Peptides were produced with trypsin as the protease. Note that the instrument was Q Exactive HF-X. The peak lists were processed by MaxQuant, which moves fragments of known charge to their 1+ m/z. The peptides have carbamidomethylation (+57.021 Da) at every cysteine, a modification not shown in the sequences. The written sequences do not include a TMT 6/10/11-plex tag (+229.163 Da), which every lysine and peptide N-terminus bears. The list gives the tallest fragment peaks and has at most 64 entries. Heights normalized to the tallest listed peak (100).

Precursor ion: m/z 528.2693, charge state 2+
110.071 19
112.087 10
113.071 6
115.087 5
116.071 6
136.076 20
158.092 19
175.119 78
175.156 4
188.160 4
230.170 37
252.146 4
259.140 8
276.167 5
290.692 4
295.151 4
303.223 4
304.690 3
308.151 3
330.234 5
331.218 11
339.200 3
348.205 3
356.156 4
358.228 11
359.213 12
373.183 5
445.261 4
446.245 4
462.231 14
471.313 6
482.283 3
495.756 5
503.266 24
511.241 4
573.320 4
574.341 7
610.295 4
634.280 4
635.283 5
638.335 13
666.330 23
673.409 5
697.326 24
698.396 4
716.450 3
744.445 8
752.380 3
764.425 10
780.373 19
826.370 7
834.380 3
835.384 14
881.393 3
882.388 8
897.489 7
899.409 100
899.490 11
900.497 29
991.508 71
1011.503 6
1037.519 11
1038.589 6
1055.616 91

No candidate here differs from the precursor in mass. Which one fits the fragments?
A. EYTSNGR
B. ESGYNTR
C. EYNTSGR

B, sequence ESGYNTR.

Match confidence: very high
Assigned peaks: 112.087 -> imm(R-NH3) | 136.076 -> imm(Y) | 158.092 -> y1-NH3 | 175.119 -> y1 | 230.170 -> intact tag | 259.140 -> y2-NH3 | 276.167 -> y2 | 331.218 -> a1 | 359.213 -> b1 | 373.183 -> y3-NH3 | 446.245 -> b2 | 503.266 -> b3 | 610.295 -> y5 | 638.335 -> a4 | 666.330 -> b4 | 697.326 -> y6 | 752.380 -> a5 | 780.373 -> b5